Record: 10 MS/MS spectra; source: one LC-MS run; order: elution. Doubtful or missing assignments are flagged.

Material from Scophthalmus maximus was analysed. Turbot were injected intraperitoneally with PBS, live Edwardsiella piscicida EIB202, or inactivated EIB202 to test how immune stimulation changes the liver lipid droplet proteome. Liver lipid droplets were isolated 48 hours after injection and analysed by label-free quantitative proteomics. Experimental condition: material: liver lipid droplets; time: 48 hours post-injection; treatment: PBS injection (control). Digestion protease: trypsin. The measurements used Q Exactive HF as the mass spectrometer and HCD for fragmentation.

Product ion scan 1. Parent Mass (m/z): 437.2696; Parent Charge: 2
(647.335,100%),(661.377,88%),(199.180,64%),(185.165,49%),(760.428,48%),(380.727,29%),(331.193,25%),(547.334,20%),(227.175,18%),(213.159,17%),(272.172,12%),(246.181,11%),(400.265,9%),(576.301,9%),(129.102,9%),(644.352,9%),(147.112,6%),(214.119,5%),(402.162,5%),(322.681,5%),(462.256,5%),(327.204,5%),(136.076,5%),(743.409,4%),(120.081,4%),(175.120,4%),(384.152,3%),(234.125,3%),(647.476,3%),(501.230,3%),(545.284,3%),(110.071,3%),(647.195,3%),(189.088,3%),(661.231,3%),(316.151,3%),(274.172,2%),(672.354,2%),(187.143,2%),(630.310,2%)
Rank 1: IVNFKPR
Match confidence: 0.95
Monoisotopic mass: 872.5232 Da; Residues the ladder does not order: none
Ion assignments: 175.120 y1 +R; 272.172 y2 +P; 400.265 y3 +K; 547.334 y4 +F; 274.172 y4^2; 661.377 y5 +N; 331.193 y5^2; 380.727 y6^2 +V; 213.159 b2 +IV; 327.204 b3 +N; 644.352 y5-NH3; 322.681 y5-NH3^2; 185.165 a2; 214.119 int VN; 120.081 immonium F

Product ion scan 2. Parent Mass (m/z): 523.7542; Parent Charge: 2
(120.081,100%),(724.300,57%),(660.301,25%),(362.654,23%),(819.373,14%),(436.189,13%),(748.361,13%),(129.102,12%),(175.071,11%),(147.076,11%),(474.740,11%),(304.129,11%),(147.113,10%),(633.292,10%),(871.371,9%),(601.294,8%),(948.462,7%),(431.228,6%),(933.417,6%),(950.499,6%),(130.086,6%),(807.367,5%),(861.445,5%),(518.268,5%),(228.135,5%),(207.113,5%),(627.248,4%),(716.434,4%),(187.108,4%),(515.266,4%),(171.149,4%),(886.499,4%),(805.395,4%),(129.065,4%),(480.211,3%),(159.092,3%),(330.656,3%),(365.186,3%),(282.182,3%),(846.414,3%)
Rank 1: LNWDQSQR
Match confidence: 0.85
Monoisotopic mass: 1045.4941 Da; Residues the ladder does not order: Q5-R8
Ion assignments: 518.268 y4; 633.292 y5 +D; 819.373 y6 +W; 933.417 y7 +N; 228.135 b2 +LN; 159.092 immonium W

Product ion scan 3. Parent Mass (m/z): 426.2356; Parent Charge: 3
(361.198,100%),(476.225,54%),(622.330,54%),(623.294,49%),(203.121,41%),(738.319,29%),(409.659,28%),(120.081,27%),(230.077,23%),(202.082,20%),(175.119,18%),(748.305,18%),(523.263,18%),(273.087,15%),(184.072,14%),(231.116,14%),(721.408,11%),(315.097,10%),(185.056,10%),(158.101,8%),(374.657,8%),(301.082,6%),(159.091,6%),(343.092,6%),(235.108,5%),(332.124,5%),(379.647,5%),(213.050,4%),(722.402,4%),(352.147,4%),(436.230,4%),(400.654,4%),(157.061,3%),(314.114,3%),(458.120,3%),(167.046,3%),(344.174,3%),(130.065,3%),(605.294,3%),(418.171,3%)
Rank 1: no confident match

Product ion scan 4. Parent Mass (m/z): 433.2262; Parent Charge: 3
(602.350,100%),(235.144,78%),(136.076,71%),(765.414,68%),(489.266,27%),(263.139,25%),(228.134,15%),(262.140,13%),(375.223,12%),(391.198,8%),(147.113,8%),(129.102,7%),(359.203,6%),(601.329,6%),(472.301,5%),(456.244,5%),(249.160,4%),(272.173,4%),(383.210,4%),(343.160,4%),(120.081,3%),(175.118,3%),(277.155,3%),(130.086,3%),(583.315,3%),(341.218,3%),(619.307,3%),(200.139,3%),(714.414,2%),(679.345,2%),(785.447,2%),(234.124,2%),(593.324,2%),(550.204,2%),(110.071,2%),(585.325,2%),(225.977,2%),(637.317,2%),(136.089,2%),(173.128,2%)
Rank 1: NFNHALELSPR
Match confidence: 0.90
Monoisotopic mass: 1296.6575 Da; Residues the ladder does not order: N1-H4, E7-L8
Ion assignments: 175.118 y1 +R; 272.173 y2 +P; 359.203 y3 +S; 601.329 y5 +EL; 714.414 y6 +L; 785.447 y7 +A; 228.134 y4-NH3^2; 583.315 y5-H2O; 234.124 a2; 110.071 immonium H; 120.081 immonium F

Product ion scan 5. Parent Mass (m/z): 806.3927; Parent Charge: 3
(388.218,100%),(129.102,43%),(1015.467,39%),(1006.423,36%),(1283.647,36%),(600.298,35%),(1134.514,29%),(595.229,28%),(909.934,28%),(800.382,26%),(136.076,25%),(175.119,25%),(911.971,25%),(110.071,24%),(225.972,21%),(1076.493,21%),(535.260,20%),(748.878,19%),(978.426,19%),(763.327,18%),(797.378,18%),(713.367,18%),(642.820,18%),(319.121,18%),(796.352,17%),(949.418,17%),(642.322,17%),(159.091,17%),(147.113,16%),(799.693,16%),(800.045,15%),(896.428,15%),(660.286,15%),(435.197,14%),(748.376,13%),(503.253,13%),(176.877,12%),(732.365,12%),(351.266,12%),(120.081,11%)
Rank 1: no confident match

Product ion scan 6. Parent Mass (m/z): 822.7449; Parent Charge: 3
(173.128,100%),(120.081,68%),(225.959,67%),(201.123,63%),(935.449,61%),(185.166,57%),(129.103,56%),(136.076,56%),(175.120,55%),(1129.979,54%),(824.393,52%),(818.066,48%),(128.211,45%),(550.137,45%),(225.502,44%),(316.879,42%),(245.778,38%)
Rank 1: no peptide assigned

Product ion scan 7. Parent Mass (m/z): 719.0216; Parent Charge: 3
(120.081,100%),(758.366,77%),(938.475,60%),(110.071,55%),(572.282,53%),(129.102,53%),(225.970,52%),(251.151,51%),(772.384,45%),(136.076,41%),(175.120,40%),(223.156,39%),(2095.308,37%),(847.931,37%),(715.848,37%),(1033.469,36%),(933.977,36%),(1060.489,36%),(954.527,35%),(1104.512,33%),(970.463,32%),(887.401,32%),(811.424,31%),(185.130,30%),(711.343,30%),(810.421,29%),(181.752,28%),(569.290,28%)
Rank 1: LHPDTFVQLAM(+15.99)QWAYYR
Match confidence: 0.99
Monoisotopic mass: 2154.0357 Da; Residues the ladder does not order: L1-H2, P3-F6, M11-Q12, A14-Y16
Ion assignments: 175.120 y1 +R; 572.282 y4 +AYY; 758.366 y5 +W; 1033.469 y7 +M(+15.99)Q; 1104.512 y8 +A; 251.151 b2 +LH; 711.343 b6; 810.421 b7 +V; 938.475 b8 +Q; 223.156 a2; 185.130 int LA; 110.071 immonium H; 120.081 immonium F; 136.076 immonium Y

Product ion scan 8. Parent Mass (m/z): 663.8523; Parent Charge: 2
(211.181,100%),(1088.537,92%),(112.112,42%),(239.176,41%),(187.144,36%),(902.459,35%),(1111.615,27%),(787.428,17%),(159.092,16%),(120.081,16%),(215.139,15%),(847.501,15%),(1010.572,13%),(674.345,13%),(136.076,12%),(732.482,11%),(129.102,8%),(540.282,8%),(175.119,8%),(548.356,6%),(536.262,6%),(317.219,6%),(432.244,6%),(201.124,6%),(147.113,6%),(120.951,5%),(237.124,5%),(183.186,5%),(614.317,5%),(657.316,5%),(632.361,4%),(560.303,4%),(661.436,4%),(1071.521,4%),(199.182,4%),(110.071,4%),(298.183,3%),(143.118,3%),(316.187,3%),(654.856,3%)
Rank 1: no confident match
Seems to contain ions of: TLTYDALLLFR [z=2] - 175.119 y1; 215.139 b2; 316.187 b3; 548.356 y4; 661.436 y5; 732.482 y6; 847.501 y7; 1010.572 y8; 1111.615 y9

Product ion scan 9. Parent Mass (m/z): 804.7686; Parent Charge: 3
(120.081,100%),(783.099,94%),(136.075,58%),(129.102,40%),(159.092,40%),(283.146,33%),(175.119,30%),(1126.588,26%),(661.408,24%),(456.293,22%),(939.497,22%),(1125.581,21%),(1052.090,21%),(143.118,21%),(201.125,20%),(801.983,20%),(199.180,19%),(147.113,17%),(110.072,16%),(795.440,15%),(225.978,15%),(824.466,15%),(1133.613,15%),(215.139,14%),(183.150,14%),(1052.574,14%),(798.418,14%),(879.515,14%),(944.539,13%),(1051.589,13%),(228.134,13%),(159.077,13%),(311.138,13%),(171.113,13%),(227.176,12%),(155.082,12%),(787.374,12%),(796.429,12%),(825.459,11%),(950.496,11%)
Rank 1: FYTENGVLLLAQLLHEDPALR
Match confidence: 0.70
Ion assignments: 175.119 y1 +R; 456.293 y4 +PAL; 950.496 y8; 879.515 y16^2; 1051.589 y19^2 +TEN; 311.138 b2 +FY; 283.146 a2; 110.072 immonium H; 120.081 immonium F; 136.075 immonium Y; 1052.090 y19^2 isotope

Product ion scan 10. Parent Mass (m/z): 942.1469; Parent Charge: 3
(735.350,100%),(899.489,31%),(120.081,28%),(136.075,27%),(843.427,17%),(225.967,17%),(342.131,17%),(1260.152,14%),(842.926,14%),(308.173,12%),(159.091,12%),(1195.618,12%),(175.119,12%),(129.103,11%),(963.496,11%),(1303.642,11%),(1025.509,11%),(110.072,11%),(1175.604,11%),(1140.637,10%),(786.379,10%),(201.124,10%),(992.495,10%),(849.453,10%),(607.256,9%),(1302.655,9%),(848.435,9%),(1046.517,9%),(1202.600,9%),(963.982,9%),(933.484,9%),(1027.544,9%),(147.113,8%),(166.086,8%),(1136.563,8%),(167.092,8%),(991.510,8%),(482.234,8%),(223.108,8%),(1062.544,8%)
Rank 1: unidentified